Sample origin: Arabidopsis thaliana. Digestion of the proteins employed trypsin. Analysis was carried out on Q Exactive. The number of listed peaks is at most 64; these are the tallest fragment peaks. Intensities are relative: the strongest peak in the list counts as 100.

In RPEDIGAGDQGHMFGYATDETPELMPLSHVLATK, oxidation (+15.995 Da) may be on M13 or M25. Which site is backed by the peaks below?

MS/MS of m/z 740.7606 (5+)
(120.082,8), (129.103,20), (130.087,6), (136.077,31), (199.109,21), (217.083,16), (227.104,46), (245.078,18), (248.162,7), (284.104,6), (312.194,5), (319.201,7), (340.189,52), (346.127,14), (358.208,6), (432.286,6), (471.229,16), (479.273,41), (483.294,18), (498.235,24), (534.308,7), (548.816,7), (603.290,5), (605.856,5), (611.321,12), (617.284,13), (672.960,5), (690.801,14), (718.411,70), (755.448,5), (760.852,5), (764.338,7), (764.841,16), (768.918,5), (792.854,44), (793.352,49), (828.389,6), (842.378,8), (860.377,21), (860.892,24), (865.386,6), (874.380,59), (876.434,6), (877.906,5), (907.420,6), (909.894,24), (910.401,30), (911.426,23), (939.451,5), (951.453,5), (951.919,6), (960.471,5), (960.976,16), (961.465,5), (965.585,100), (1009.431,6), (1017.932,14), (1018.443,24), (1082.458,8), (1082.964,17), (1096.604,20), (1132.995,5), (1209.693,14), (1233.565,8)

Site: M13. Peptide: RPEDIGAGDQGHM(ox)FGYATDETPELMPLSHVLATK. What is seen for y13++ at 718.411, b15++ at 792.854 and b16++ at 874.380 fits M13 and does not fit M25.

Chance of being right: 0.99
Identified fragments: imm(F) at 120.082; y1-H2O at 129.103; y1-NH3 at 130.087; imm(Y) at 136.077; internal-TP at 199.109; internal-TD at 217.083; internal-PE at 227.104; internal-ED at 245.078; y2 at 248.162; y3 at 319.201; internal-PEL at 340.189; internal-TDE at 346.127; y4 at 432.286; internal-PELM at 471.229; y13+++ at 479.273; y9++ at 483.294; b4 at 498.235; internal-PLSHV at 534.308; y10++ at 548.816; b5 at 611.321; b12++ at 617.284; b13++ at 690.801; y13++ at 718.411; y7 at 755.448; b14++ at 764.338; y14++ at 768.918; b15++ at 792.854; b15++ M+1 at 793.352; b16-H2O++ at 865.386; b16++ at 874.380; b17++ at 909.894; b17++ M+1 at 910.401; b9 at 911.426; b18-NH3++ at 951.919; y9 at 965.585; b19-NH3++ at 1009.431; b19++ at 1017.932; b20++ at 1082.458; b20++ M+1 at 1082.964; y10 at 1096.604; b21++ at 1132.995; y11 at 1209.693; b12 at 1233.565